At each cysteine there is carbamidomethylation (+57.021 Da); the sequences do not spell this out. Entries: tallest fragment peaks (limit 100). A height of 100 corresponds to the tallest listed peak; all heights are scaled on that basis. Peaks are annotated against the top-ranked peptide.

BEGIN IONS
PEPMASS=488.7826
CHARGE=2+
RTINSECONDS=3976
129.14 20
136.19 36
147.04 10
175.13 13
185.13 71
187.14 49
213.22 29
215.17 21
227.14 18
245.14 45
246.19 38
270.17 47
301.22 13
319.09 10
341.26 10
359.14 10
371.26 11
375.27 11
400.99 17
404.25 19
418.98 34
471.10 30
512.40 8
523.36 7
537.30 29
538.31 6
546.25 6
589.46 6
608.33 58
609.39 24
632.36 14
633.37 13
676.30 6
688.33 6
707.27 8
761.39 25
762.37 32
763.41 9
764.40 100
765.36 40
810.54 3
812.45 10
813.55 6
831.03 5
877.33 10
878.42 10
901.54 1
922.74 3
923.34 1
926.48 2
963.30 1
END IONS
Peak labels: 764.40 [y8], 185.13 [a2], 608.33 [y6], 270.17 [b3], 765.36 [y8 13C], 213.22 [b2], 537.30 [y5], 609.39 [y6 13C], 215.17 [y2-NH3], 301.22 [y3-H2O], 175.13 [y1], 341.26 [a4], 319.09 [y3], 707.27 [y7], 538.31 [y5 13C]
Top candidate: VLGVAFASGR (confidence 99%)
Modifications: none
Formula: C44H73N13O12
Calculated monoisotopic mass: 975.5502 Da
Intensity explained: 47%
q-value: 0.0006
Protein's organism: Danio rerio

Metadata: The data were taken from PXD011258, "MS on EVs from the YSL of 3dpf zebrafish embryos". Sample origin: Danio rerio. The study characterises extracellular vesicles (exosomes) in zebrafish using CD63-pHluorin as a marker. EVs from cultured zebrafish fibroblasts were profiled first. Then EVs from dissociated 3 dpf embryos expressing CD63-pHluorin in the yolk syncytial layer were enriched by GFP-trap and compared with a background pull-down from non-expressing control embryos. Conditions of this sample: material: extracellular vesicles. The peptides come from proteins digested with trypsin. MS2 spectra: HCD, acquired on LTQ Orbitrap. Low-resolution MS/MS; allow 0.5 m/z on fragment masses.